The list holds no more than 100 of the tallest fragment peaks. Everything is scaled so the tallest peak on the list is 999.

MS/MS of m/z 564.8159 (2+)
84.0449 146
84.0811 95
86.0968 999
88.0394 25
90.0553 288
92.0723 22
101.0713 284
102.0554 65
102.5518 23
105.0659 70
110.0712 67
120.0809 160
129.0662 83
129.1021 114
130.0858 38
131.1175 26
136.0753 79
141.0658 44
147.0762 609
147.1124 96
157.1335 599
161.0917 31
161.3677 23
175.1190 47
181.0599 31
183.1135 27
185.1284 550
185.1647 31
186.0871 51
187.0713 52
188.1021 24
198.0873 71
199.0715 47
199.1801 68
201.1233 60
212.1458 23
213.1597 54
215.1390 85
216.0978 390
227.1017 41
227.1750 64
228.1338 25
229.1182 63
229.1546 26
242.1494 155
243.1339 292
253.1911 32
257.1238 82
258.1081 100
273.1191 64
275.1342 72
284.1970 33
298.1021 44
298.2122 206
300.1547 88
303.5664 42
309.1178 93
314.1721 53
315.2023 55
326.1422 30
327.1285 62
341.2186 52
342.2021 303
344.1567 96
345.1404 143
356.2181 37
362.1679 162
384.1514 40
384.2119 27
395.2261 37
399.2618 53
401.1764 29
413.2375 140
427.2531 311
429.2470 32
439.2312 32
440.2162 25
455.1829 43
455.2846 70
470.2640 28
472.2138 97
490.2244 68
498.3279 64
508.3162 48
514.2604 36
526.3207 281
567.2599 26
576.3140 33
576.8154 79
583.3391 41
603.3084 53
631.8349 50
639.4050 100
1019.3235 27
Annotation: imm L/I at 86.0968, y2 at 147.0762, a2 at 157.1335, b2 at 185.1284, internal QS at 216.0978, b4 at 427.2531, internal LEV at 342.2021, internal LE at 243.1339, y1 at 90.0553, imm Q at 101.0713, b5 at 526.3207, b3 at 298.2122, y4 at 362.1679, internal LQ at 242.1494, imm E-18 at 84.0449, y4-17 at 345.1404, y3-17 at 258.1081, b6 at 639.4050, y5-18 at 472.2138, y4-18 at 344.1567, internal LE-28 at 215.1390, y2-18 at 129.0662, y3-18 at 257.1238, y3 at 275.1342, internal QS-18 at 198.0873, internal ILEV at 455.2846, internal IL-28 at 199.1801, y5 at 490.2244, imm E at 102.0554, internal IL at 227.1750, a5 at 498.3279, internal SQG at 273.1191, internal EV at 229.1182, internal EV-28 at 201.1233, internal VL at 213.1597, a4 at 399.2618, y6 at 603.3084, internal VLQ at 341.2186, internal QG at 186.0871, b5-18 at 508.3162, internal ILE at 356.2181, internal VL-28 at 185.1647, internal QSQG at 401.1764, internal QS-28 at 188.1021
ID: AILEVLQSQGA - confident
Theoretical neutral mass: 1127.6186 Da
Error: -1.2 ppm
Bonds covered: 9 of 10
Looks chimeric with: ADLLEPEVFHLNPAK [z=3] - y1 at 147.1124, b2 at 187.0713, b3 at 300.1547, y3 at 315.2023, b4 at 413.2375, y4 at 429.2470

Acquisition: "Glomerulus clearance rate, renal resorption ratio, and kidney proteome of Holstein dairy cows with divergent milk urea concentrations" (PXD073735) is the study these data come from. organism=Bos taurus. Experimental condition: strain: German Holstein; material: kidney cortex and medulla; medium: total mixed ration, 15% crude protein. Proteolytic enzyme: trypsin. Instrument used: Q Exactive HF.